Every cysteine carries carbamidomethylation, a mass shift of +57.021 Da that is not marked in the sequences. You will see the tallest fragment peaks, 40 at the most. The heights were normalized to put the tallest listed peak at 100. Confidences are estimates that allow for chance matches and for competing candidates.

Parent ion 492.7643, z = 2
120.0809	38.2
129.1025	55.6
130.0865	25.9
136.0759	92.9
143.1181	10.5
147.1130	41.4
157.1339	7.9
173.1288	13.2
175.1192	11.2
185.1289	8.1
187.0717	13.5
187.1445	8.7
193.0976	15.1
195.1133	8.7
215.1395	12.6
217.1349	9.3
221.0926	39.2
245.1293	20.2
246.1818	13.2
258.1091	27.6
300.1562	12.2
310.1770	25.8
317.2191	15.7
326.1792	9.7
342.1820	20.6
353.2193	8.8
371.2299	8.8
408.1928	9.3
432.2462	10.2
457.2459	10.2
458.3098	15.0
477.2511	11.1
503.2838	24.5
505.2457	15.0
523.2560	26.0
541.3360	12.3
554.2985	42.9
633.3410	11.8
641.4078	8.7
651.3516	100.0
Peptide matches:
1. YGLPPFYK (confidence 0.99)
Modified residues: none
Error: +2.4 ppm
Intensity explained: 67%
Bond coverage: 6 of 7
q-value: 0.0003
Protein match: Uncharacterized protein (HMPREF0397_1381, D5RDU6)
Protein positions: 96-103
Organism: Fusobacterium nucleatum
Neutral mass: 983.514 Da
Peak assignments: imm. F 120.0809, y1-H2O 129.1025, y1-NH3 130.0865, imm. Y 136.0759, y1 147.1130, a2 193.0976, int. PP 195.1133, int. PF-CO 217.1349, b2 221.0926, int. PF 245.1293, y2 310.1770, y5²⁺ 326.1792, int. PPF 342.1820, int. PFY 408.1928, y3 457.2459, int. PPFY 505.2457, y4 554.2985, y5 651.3516

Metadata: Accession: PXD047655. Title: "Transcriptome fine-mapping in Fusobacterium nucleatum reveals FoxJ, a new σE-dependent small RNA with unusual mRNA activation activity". Source organism: Fusobacterium nucleatum subsp. nucleatum ATCC 23726. The sample: strain: ATCC 23726; material: cells; genome: NZ_CP028109.1. Proteins were cut into peptides with trypsin. Fragmentation: HCD; instrument: Orbitrap Fusion.